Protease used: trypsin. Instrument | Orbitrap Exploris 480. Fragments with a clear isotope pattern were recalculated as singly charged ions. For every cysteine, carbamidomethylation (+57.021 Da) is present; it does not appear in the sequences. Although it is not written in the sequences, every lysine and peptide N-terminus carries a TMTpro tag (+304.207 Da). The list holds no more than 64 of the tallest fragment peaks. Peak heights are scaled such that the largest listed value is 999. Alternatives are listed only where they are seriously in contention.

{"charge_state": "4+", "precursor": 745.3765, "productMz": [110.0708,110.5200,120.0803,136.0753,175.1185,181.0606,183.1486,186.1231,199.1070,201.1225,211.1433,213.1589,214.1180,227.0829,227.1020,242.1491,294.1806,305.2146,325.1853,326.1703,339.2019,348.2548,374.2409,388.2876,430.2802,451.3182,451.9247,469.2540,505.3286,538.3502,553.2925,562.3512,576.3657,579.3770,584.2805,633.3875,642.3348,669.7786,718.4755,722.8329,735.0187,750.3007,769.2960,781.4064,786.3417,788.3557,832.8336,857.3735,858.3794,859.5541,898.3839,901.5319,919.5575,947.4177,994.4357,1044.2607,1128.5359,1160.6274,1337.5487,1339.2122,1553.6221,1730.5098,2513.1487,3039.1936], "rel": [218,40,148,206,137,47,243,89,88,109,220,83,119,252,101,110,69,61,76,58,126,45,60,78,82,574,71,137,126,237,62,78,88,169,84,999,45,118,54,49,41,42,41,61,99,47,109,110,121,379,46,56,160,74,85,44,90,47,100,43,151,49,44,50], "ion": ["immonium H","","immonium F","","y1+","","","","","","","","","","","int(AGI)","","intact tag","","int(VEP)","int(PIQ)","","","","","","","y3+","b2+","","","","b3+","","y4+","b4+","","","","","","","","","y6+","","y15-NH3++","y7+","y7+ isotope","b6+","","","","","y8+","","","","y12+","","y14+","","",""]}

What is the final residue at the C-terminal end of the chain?
R (arginine).

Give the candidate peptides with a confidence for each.
TVAGIIVEPIQSEGGDNHASDDFFR - 99%